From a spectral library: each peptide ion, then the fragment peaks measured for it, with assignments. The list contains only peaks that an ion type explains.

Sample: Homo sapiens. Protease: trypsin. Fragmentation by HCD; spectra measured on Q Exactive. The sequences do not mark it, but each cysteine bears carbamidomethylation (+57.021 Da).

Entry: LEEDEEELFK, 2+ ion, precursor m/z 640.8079
102.056(0.27) "imm. E"
120.082(0.14) "imm. F"
129.104(1.00) "y1-H2O"
130.087(0.08) "y1-NH3"
147.115(0.16) "y1"
215.142(0.80) "a2"
243.137(0.44) "b2"
276.174(0.09) "y2-H2O"
294.187(0.16) "y2"
407.270(0.10) "y3"
503.170(0.07) "internal EEDE"
536.315(0.07) "y4"
665.357(0.08) "y5"
909.439(0.20) "y7"
1038.477(0.48) "y8"
Assignment confidence: confident

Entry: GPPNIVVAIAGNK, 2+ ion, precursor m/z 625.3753
127.088(1.00) "a2"
129.104(0.70) "y1-H2O"
130.088(0.21) "y1-NH3"
147.115(0.39) "y1"
155.083(0.71) "b2"
261.160(0.13) "y2"
366.183(0.23) "b4"
389.220(0.15) "y4"
479.262(0.15) "b5"
573.334(0.16) "y6"
596.866(0.13) "y12++"
672.404(0.23) "y7"
771.481(0.35) "y8"
1095.669(0.61) "y11"
Assignment confidence: confident

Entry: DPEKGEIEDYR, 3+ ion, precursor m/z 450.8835
102.056(0.39) "imm. E"
136.077(0.71) "imm. Y"
175.120(0.47) "y1"
185.094(0.23) "a2"
195.079(0.28) "b2-H2O"
213.089(0.30) "b2"
338.186(1.00) "y2"
453.217(0.36) "y3"
564.249(0.16) "y4-H2O"
582.257(0.45) "y4"
656.295(0.19) "b6"
881.409(0.13) "y7"
Assignment confidence: confident